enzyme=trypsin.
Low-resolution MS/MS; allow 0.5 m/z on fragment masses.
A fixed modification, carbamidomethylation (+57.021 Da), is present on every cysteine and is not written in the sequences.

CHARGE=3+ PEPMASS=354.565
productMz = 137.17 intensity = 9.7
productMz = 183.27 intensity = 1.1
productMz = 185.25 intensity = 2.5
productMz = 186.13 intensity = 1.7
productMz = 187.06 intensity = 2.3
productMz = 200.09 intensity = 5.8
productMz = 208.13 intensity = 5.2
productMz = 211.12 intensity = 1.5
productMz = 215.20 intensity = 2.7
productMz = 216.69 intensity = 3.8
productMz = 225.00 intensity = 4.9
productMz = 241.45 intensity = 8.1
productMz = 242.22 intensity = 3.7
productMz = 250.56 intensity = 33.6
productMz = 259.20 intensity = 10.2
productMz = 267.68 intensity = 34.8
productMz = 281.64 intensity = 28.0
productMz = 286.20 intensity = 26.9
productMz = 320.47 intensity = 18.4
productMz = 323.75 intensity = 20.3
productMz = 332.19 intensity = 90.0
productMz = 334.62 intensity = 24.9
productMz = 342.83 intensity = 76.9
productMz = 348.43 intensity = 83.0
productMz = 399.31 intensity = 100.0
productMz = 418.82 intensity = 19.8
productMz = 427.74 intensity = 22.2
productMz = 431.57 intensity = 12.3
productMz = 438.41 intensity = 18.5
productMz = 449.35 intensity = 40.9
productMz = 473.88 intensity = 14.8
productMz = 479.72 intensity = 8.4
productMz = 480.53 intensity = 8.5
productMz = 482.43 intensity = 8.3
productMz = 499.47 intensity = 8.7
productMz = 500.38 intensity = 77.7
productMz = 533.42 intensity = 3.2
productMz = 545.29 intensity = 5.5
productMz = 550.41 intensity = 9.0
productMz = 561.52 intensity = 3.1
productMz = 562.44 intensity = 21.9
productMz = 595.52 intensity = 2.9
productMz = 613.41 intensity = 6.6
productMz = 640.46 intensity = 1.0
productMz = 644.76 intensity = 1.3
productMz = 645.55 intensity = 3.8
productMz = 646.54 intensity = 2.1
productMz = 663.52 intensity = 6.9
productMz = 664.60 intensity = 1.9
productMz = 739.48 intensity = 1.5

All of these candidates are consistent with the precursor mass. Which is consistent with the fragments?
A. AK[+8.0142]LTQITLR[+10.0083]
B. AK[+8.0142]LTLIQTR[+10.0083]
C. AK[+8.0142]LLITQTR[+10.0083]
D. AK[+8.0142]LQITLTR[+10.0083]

D fits best. Ion types: b and y; matched: 10 for A, 6 for B, 4 for C and 15 for D.

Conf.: near certain
Peaks accounted for: y1 (185.25), y3++ (200.09), b2 (208.13), y4++ (250.56), b5++ (281.64), y2 (286.20), b6++ (332.19), y3 (399.31), y7-H2O++ (418.82), y7++ (427.74), b4 (449.35), y4 (500.38), b5 (562.44), y5-H2O (595.52), y5 (613.41), b6-H2O (645.55), b6-H2O 13C (646.54), b6 (663.52), b6 13C (664.60)